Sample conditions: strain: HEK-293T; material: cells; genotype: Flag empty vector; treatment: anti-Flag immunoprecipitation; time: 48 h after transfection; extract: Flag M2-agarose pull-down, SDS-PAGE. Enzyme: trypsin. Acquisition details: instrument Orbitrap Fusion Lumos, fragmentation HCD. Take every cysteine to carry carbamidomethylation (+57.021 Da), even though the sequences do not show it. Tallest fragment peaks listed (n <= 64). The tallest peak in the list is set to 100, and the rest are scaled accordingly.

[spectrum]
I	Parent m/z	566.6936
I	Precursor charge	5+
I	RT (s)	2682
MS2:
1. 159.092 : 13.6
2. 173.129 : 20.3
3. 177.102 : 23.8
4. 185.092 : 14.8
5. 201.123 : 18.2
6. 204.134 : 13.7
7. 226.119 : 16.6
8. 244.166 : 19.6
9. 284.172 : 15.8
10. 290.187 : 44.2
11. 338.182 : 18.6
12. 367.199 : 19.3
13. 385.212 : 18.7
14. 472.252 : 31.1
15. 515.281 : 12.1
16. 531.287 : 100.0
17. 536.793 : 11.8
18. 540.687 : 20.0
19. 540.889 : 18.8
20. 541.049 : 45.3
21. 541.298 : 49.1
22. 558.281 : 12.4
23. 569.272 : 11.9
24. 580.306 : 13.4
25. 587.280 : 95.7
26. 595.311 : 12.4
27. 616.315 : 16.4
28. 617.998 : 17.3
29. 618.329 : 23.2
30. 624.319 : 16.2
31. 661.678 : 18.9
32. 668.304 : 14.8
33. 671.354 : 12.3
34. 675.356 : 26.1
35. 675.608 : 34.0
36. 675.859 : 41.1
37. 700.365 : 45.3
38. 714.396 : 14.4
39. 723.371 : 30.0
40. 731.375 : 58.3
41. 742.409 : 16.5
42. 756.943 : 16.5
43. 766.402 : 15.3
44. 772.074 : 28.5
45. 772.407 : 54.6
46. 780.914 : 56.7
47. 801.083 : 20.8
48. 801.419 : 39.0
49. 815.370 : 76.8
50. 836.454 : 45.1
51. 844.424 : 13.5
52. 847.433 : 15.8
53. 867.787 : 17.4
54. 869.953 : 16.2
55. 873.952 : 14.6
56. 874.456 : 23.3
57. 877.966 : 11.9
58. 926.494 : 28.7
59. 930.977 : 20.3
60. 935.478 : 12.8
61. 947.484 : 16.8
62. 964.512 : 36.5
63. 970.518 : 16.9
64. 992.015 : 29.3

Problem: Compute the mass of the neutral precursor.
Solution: Mass (neutral) 2828.432 Da, computed as (m/z − 1.00728) × 5.

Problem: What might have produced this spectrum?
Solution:
#1 MPSLSPIDKNWPSRPYLFLDSTHK (confidence 99%)

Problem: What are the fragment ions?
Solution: [(587.28, "y_5"), (780.91, "y_13++"), (772.41, "y_13-NH3++"), (700.37, "y_6"), (801.42, "y_20+++ 13C"), (472.25, "y_4"), (992.02, "b_17++"), (772.07, "y_19+++"), (874.46, "y_14++ 13C"), (801.08, "y_20+++"), (930.98, "y_15++"), (661.68, "b_17+++"), (385.21, "int(PSLS)"), (867.79, "y_22+++"), (284.17, "y_2"), (847.43, "y_7"), (873.95, "y_14++"), (714.40, "int(PSRPYL)"), (159.09, "imm W"), (935.48, "b_16++"), (569.27, "y_5-H2O")]

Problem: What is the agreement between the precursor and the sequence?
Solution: The expected m/z is 566.6937, making the error -0.1 ppm.

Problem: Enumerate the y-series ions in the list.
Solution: y2, y4, y5, y6, y7, y13, y14, y15, y19, y20 and y22.